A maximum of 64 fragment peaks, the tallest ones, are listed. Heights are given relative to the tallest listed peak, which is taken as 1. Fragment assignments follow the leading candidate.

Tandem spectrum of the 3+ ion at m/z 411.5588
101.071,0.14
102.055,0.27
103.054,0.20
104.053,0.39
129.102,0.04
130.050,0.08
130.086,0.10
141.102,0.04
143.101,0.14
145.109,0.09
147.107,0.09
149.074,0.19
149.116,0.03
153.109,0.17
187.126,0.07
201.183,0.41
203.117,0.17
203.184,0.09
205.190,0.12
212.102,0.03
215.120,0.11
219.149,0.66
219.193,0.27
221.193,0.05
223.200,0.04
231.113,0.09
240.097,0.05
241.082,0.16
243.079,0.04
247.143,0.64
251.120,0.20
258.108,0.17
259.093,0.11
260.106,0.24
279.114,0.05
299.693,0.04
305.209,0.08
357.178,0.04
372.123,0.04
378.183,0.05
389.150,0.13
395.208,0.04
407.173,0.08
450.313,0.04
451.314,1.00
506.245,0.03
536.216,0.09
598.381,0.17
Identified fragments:
451.314  y(1) +K[+304.2054]
598.381  y(2) +F
299.693  y(2) 2+
247.143  b(2) +VF
378.183  b(3) +M
506.245  b(4) +Q
219.149  a(2)
389.150  int. MQE
407.173  int. FMQ
536.216  int. FMQE
101.071  Q immonium
102.055  E immonium
104.053  M immonium
305.209  cleaved tag
Top hit: VFMQEFK[+304.2054]
How sure: 95%
Lower-ranked matches: -
Modifications: an iTRAQ 8-plex tag on K7
Formula: C51[13C]7H89N12[15N]O14S
Matched intensity: 50%
Bond coverage: 5 of 6
Order not fixed by the main ion series: V1-F2

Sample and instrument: The proteins had been digested by trypsin. Instrument: Q Exactive.